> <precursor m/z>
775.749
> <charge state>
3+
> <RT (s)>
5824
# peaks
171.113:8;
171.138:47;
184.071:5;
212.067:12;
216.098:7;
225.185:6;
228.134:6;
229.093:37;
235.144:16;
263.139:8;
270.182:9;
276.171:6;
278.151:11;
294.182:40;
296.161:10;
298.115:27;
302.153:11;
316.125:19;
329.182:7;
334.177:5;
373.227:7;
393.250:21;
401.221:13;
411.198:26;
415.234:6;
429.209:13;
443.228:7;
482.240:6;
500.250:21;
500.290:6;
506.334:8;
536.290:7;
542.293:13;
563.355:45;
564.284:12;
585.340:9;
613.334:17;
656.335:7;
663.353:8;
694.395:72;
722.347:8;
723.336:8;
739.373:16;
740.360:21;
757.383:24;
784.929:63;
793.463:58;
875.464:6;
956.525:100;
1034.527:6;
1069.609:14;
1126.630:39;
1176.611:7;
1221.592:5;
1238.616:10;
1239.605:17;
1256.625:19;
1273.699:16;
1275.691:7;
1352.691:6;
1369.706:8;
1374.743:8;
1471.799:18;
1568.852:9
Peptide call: NNSLLNTPPTFGIYVMGLVFK - near certain
Calculated monoisotopic mass: 2324.2239 Da
Explained intensity: 85%
Bond coverage: 18 of 20
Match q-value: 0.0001
Taxon: Drosophila melanogaster
Neutral mass: 2324.225 Da
Fragment assignments: y8 = 956.525 | y6 = 694.395 | y14 2+ = 784.929 | y7 = 793.463 | y5 = 563.355 | y2 = 294.182 | y10 = 1126.630 | b2 = 229.093 | b3-H2O = 298.115 | b4-H2O = 411.198 | b7 = 757.383 | internal PPTFG = 500.250 | y3 = 393.250 | b7-NH3 = 740.360 | b12 = 1256.625 | b3 = 316.125 | y13 = 1471.799 | b12-NH3 = 1239.605 | internal PPTFGI = 613.334 | internal YV-CO = 235.144 | b7-H2O = 739.373 | y11 = 1273.699 | y9 = 1069.609 | b4 = 429.209 | internal VMGL = 401.221 | b5 = 542.293 | b2-NH3 = 212.067 | internal TPP-H2O = 278.151 | internal MGL = 302.153 | b12-H2O = 1238.616 | internal TPP = 296.161 | y14 = 1568.852 | internal GLV = 270.182 | internal GI = 171.113 | internal YV = 263.139 | b13 = 1369.706 | y12 = 1374.743 | y4 = 506.334 | b6 = 656.335 | internal LNT = 329.182 | internal PPTF = 443.228 | internal NT = 216.098 | internal LN = 228.134 | b13-NH3 = 1352.691 | y2-H2O = 276.171 | b10-H2O = 1034.527 | internal GIY = 334.177

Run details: Species of origin: Drosophila melanogaster. Conditions of this sample: material: ovary; genotype: transgenic Zucchini-TurboID; treatment: bait: Zucchini-TurboID; extract: streptavidin-enriched biotinylated peptides. Digestion enzyme: trypsin. The mass spectrometer used was Orbitrap Eclipse, with HCD as the fragmentation method.